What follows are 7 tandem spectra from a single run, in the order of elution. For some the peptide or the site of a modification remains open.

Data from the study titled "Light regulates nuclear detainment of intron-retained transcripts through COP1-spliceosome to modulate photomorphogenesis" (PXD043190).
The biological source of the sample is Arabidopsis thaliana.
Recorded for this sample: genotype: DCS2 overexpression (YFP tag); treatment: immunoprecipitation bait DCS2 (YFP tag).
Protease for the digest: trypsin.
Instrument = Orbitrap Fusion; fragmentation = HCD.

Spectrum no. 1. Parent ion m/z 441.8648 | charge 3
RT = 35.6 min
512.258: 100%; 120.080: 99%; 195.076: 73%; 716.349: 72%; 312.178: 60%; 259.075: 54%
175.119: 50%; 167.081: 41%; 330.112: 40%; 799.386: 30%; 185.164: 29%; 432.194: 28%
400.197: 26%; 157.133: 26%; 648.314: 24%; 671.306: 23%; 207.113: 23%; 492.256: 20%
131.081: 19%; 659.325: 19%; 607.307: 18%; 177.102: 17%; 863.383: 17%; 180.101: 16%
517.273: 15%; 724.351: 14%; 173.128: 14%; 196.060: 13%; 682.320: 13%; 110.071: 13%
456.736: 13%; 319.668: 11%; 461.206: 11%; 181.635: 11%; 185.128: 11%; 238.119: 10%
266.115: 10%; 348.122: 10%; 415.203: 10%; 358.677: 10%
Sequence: no reliable match
Observed mass: 1322.573 Da

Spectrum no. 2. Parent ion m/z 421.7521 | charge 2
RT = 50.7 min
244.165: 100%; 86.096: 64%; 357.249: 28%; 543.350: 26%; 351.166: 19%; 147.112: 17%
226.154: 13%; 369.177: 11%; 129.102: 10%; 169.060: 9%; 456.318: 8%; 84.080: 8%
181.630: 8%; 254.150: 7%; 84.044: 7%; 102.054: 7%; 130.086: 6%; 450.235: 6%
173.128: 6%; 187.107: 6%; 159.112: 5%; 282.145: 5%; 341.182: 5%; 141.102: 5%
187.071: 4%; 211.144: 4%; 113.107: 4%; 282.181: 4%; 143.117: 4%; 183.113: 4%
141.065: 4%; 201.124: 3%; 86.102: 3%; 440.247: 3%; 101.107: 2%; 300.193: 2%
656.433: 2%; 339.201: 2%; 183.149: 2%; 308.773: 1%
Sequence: EGLSVLPK (almost certain)
Monoisotopic mass: 841.4909 Da
Intensity explained: 84%
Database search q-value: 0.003
Observed mass: 841.490 Da
Residues whose order the peaks leave open: E1-G2
Labelled peaks:
244.165: 100% [y2]; 86.096: 64% [immonium L/I]; 357.249: 28% [y3]; 543.350: 26% [y5]; 351.166: 19% [?]; 147.112: 17% [y1]
226.154: 13% [y2-H2O]; 369.177: 11% [b4-H2O]; 129.102: 10% [y1-H2O]; 169.060: 9% [b2-H2O]; 456.318: 8% [y4]; 84.080: 8% [immonium K-NH3]
181.630: 8% [?]; 254.150: 7% [?]; 84.044: 7% [immonium E-H2O]; 102.054: 7% [a1]; 130.086: 6% [y1-NH3]; 450.235: 6% [?]
173.128: 6% [int(LS-CO)]; 187.107: 6% [int(SV)]; 159.112: 5% [int(SV-CO)]; 282.145: 5% [b3-H2O]; 341.182: 5% [?]; 141.102: 5% [?]
187.071: 4% [b2]; 211.144: 4% [int(LP)]; 113.107: 4% [?]; 282.181: 4% [int(LSV-H2O)]; 143.117: 4% [?]; 183.113: 4% [int(LS-H2O)]
141.065: 4% [?]; 201.124: 3% [int(LS)]; 86.102: 3% [?]; 440.247: 3% [?]; 101.107: 2% [immonium K]; 300.193: 2% [int(LSV)]
656.433: 2% [y6]; 339.201: 2% [?]; 183.149: 2% [int(LP-CO)]; 308.773: 1% [?]

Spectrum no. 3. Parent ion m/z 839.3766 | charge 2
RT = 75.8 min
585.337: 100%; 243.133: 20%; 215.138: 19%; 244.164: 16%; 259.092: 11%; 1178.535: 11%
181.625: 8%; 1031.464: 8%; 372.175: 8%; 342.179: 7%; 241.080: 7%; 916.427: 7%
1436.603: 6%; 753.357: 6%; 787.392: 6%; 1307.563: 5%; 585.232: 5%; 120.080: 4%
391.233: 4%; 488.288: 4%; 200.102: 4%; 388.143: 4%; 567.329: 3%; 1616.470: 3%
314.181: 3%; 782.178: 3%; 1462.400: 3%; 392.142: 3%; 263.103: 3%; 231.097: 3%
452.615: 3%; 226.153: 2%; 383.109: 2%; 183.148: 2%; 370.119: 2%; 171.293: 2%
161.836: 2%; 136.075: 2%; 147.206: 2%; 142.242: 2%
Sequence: no confident match
Observed mass: 1676.739 Da
Several fragments fit a peptide of similar m/z: IEEEFDESDPPFPK, 2+, precursor 839.88. Ions: b2 243.133, y2 244.164, b3 372.175, y3 391.233, y4 488.288, y5 585.337, y9 1031.464, y10 1178.535

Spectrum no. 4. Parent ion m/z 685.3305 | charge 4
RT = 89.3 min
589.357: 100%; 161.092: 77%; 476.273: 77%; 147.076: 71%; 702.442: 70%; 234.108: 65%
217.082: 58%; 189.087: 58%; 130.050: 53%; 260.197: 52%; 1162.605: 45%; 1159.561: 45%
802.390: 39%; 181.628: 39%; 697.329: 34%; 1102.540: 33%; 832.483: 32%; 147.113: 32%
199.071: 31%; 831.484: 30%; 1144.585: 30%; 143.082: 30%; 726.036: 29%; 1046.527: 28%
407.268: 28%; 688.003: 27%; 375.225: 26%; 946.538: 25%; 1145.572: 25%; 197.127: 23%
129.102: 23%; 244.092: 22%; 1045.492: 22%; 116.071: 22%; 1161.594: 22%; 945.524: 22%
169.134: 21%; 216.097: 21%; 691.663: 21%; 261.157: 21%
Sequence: no peptide assigned
Observed mass: 2737.293 Da
Several fragments fit a peptide of similar m/z: ASSEETSSIDTNELITDLK, 3+, precursor 685.00. Ions: y1 147.113, y2 260.197, y3 375.225, y4 476.273, y5 589.357, y6 702.442, y7 831.484, y8 945.524, y10 1161.594

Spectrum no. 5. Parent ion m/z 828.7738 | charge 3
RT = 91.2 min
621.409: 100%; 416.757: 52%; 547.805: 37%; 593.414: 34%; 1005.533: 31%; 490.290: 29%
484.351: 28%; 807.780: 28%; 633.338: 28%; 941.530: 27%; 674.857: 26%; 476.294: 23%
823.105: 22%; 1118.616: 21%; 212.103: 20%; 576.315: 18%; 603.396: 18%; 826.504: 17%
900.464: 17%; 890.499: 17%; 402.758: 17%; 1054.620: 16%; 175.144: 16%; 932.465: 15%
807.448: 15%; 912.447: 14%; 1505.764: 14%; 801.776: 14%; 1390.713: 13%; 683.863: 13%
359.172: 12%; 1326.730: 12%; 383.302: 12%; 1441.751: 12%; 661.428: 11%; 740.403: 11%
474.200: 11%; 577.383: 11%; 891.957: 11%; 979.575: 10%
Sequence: no confident match
Observed mass: 2483.300 Da

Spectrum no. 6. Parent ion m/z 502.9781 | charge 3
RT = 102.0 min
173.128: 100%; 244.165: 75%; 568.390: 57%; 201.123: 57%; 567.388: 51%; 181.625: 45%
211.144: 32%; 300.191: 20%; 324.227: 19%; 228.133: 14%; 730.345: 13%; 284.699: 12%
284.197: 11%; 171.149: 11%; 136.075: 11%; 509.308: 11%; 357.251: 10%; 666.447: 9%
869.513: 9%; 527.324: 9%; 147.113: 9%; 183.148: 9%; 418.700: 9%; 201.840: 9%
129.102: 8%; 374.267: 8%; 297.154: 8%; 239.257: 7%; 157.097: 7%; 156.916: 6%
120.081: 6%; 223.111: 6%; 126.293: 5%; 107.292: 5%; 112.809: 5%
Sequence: none found
Observed mass: 1505.912 Da

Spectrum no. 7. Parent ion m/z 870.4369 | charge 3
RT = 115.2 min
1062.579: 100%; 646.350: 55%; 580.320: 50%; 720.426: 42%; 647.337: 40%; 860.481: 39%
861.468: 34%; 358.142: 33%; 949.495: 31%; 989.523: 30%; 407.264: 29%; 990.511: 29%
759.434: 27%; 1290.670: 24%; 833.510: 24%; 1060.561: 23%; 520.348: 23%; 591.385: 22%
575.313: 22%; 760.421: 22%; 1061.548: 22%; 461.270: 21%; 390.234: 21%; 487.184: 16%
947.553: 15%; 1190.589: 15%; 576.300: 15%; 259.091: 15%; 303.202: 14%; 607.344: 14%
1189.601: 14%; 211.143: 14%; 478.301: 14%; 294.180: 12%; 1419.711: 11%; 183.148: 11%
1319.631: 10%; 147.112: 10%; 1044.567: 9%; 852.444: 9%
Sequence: unidentified
Observed mass: 2608.289 Da
Several fragments fit a peptide of similar m/z: IPPVLAELNDPMEEAETIANASGVK, 3+, precursor 870.11. Ions: y1 147.112, b2 211.143, y3 303.202, y4 390.234, b4 407.264, y5 461.270, b5 520.348, y6 575.313, b6 591.385, y7 646.350, b7 720.426, y8 759.434, b8 833.510, y9 860.481, b9 947.553, y10 989.523, y11 1060.561, b10 1062.579, y12 1189.601, b12 1290.670, b13 1419.711